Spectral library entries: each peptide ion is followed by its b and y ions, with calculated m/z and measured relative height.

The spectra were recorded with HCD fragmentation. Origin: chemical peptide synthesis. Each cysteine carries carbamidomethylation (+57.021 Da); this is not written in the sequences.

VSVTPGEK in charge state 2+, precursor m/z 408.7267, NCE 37
147.113 15 "y1"
187.108 22 "b2"
276.155 8 "y2"
333.177 14 "y3"
430.230 100 "y4"
531.277 20 "y5"
630.346 4 "y6"
717.378 19 "y7"

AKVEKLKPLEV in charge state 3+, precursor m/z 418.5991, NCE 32
118.086 100 "y1"
200.139 52 "b2"
247.129 4 "y2"
299.208 22 "b3"
335.218 4 "b6²⁺"
428.250 12 "b4"
447.792 4 "b8²⁺"
457.266 17 "y4"
504.334 9 "b9²⁺"
527.829 2 "y9²⁺"
556.345 10 "b5"
568.856 8 "b10²⁺"
585.361 9 "y5"
591.876 4 "y10²⁺"
669.429 16 "b6"
698.445 6 "y6"
797.524 10 "b7"
826.540 5 "y7"
955.582 3 "y8"

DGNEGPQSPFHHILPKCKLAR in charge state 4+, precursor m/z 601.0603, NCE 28
173.056 8 "b2"
175.119 13 "y1"
287.099 17 "b3"
324.187 5 "y5²⁺"
412.585 3 "y10³⁺"
416.141 12 "b4"
436.760 14 "y7²⁺"
493.302 3 "y8²⁺"
539.645 14 "y13³⁺"
568.656 19 "y14³⁺"
618.374 8 "y10²⁺"
643.693 63 "y16³⁺"
647.366 6 "y5"
662.700 100 "y17³⁺"
705.714 14 "y18³⁺"
743.729 8 "y19³⁺"
808.964 19 "y13²⁺"
852.480 18 "y14²⁺"
872.513 9 "y7"
916.509 6 "y15²⁺"

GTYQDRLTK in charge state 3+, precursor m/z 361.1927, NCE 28
147.113 52 "y1"
159.076 19 "b2"
248.160 8 "y2"
259.176 4 "y4²⁺"
316.690 10 "y5²⁺"
322.140 1 "b3"
361.245 2 "y3"
380.719 35 "y6²⁺"
462.251 100 "y7²⁺"
468.233 4 "b8²⁺"
512.775 2 "y8²⁺"
517.346 9 "y4"
632.373 30 "y5"
760.431 22 "y6"

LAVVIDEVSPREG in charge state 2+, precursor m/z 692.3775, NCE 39
185.128 100 "b2"
284.197 66 "b3"
361.183 3 "y3"
383.265 10 "b4"
458.236 32 "y4"
545.268 33 "y5"
644.336 31 "y6"
773.379 49 "y7"
888.406 54 "y8"
1001.490 55 "y9"
1100.558 31 "y10"
1199.627 7 "y11"
1270.664 3 "y12"

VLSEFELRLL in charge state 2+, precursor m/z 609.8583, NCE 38
132.102 2 "y1"
213.160 23 "b2"
245.186 3 "y2"
300.192 4 "b3"
395.745 1 "y6²⁺"
401.287 10 "y3"
429.234 1 "b4"
514.371 35 "y4"
643.414 19 "y5"
790.482 42 "y6"
919.525 16 "y7"
974.531 1 "b8"
1006.557 100 "y8"
1119.641 13 "y9"

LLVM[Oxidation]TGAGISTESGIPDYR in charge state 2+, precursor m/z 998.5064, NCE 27
175.119 7 "y1"
227.175 18 "b2"
326.244 10 "b3"
338.182 54 "y2"
473.279 8 "b4"
550.262 100 "y4"
663.346 5 "y5"
702.385 6 "b7"
720.367 10 "y6"
759.407 9 "b8"
807.400 10 "y7"
835.888 9 "y16²⁺"
872.491 10 "b9"
885.422 9 "y17²⁺"
936.442 5 "y8"
1037.490 19 "y9"
1124.522 60 "y10"
1237.606 13 "y11"
1294.627 52 "y12"
1333.667 5 "b14"
1365.664 18 "y13"
1422.686 35 "y14"
1446.751 12 "b15"
1523.734 29 "y15"
1670.769 10 "y16"
1769.837 6 "y17"

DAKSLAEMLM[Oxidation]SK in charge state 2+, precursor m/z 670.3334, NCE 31
147.113 7 "y1"
187.071 5 "b2"
234.145 22 "y2"
315.166 17 "b3"
381.180 29 "y3"
402.198 38 "b4"
480.247 3 "b9²⁺"
494.264 17 "y4"
515.282 17 "b5"
577.301 53 "y10²⁺"
586.320 9 "b6"
612.820 26 "y11²⁺"
625.305 24 "y5"
715.362 7 "b7"
754.347 30 "y6"
825.384 64 "y7"
846.403 10 "b8"
938.469 45 "y8"
959.487 6 "b9"
1025.501 100 "y9"
1106.522 3 "b10"
1153.596 4 "y10"
1193.554 1 "b11"

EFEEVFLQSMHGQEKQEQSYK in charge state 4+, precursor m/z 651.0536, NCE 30
147.113 20 "y1"
277.118 16 "b2"
310.176 9 "y2"
397.208 12 "y3"
406.161 9 "b3"
525.267 11 "y4"
527.244 4 "y13³⁺"
569.930 11 "y14³⁺"
607.625 35 "y15³⁺"
612.796 17 "y10²⁺"
654.309 9 "y5"
656.648 63 "y16³⁺"
681.326 36 "y11²⁺"
689.670 17 "y17³⁺"
732.685 5 "y18³⁺"
746.846 17 "y12²⁺"
781.340 11 "b6"
781.851 11 "b13²⁺"
782.368 17 "y6"
790.362 100 "y13²⁺"
846.372 50 "b14²⁺"
854.391 85 "y14²⁺"
894.424 3 "b7"
910.463 8 "y7"
910.933 82 "y15²⁺"
984.468 53 "y16²⁺"
1034.002 11 "y17²⁺"
1039.505 7 "y8"
1224.585 10 "y10"

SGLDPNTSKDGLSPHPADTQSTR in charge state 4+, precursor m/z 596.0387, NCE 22
145.061 11 "b2"
258.145 13 "b3"
373.172 20 "b4"
438.215 5 "y8²⁺"
502.911 2 "b15³⁺"
508.238 1 "b10²⁺"
555.270 2 "y10²⁺"
558.941 1 "b17³⁺"
566.280 2 "y16³⁺"
584.267 5 "b6"
592.305 14 "y5"
593.291 2 "b12²⁺"
598.786 3 "y11²⁺"
670.328 100 "y19³⁺"
702.663 3 "b21³⁺"
708.670 84 "y20³⁺"
741.353 7 "y14²⁺"
746.365 43 "y21³⁺"
753.863 3 "b15²⁺"
765.372 22 "y22³⁺"
875.422 3 "y8"

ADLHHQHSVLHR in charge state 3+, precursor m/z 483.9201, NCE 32
175.119 57 "y1"
187.071 18 "b2"
306.185 7 "y5²⁺"
312.178 21 "y2"
374.714 25 "y6²⁺"
420.199 19 "b7²⁺"
425.262 59 "y3"
437.214 17 "b4"
438.744 9 "y7²⁺"
463.715 21 "b8²⁺"
507.273 83 "y8²⁺"
524.330 63 "y4"
574.273 14 "b5"
575.802 58 "y9²⁺"
611.362 100 "y5"
632.344 20 "y10²⁺"
689.858 25 "y11²⁺"
702.332 19 "b6"
748.421 50 "y6"
839.391 5 "b7"
876.480 34 "y7"
1013.539 15 "y8"

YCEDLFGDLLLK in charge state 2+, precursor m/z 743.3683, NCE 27
147.113 15 "y1"
260.197 18 "y2"
324.101 92 "b2"
373.281 11 "y3"
453.144 19 "b3"
486.365 14 "y4"
568.171 28 "b4"
601.392 6 "y5"
658.413 64 "y6"
661.837 34 "y11²⁺"
681.255 14 "b5"
805.482 81 "y7"
828.323 7 "b6"
918.566 30 "y8"
1000.372 3 "b8"
1033.593 47 "y9"
1113.456 3 "b9"
1162.635 100 "y10"
1226.540 3 "b10"
1322.666 12 "y11"
1339.624 2 "b11"